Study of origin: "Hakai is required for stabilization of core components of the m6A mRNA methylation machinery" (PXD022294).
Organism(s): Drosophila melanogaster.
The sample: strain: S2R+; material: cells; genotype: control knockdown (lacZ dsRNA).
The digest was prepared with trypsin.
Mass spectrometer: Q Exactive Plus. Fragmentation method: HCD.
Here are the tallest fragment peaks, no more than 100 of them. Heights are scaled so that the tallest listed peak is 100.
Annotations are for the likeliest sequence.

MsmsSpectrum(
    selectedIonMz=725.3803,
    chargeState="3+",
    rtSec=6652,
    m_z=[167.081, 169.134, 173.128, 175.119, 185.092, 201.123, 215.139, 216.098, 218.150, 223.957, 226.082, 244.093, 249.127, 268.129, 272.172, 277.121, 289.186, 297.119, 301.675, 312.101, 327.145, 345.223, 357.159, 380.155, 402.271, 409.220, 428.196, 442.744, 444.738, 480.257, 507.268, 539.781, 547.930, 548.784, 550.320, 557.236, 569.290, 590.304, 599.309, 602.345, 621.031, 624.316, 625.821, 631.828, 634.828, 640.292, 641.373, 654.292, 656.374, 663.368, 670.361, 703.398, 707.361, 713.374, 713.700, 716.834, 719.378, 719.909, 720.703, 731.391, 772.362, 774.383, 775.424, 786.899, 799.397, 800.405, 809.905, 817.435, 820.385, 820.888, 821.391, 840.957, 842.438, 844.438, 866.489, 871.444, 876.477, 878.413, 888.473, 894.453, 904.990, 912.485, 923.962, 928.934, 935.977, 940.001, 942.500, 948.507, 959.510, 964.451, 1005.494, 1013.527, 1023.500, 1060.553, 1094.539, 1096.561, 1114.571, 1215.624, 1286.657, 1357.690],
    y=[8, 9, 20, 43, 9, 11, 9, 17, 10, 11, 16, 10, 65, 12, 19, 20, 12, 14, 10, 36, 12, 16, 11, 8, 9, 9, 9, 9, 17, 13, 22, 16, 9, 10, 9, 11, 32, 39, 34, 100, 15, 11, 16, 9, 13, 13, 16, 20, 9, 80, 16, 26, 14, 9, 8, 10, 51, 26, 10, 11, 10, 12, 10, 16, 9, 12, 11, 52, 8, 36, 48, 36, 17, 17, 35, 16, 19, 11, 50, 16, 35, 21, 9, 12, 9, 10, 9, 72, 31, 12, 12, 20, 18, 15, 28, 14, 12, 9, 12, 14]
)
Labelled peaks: 175.119 y_1+ | 602.345 y_5+ | 301.675 y_5++ | 703.398 y_6+ | 817.435 y_7+ | 409.220 y_7++ | 888.473 y_8+ | 444.738 y_8++ | 959.510 y_9+ | 480.257 y_9++ | 1060.553 y_10+ | 631.828 y_12++ | 670.361 b_6+ | 799.397 b_7+ | 912.485 b_8+ | 1013.527 b_9+ | 507.268 b_9++ | 1114.571 b_10+ | 1215.624 b_11+ | 1286.657 b_12+ | 1357.690 b_13+ | 786.899 b_15++ | 800.405 y_7-NH3+ | 871.444 y_8-NH3+ | 1096.561 b_10-H2O+ | 548.784 b_10-H2O++ | 599.309 b_11-H2O++ | 634.828 b_12-H2O++ | 719.378 p-H2O+++
Likeliest peptide: AAEELREITTTAANTPAMKR
Est. probability: 99%
PTMs: none
Molecular formula: C90H156N28O32S
Calculated monoisotopic mass: 2173.1161 Da
Intensity explained: 35%
Bond coverage: 11 of 19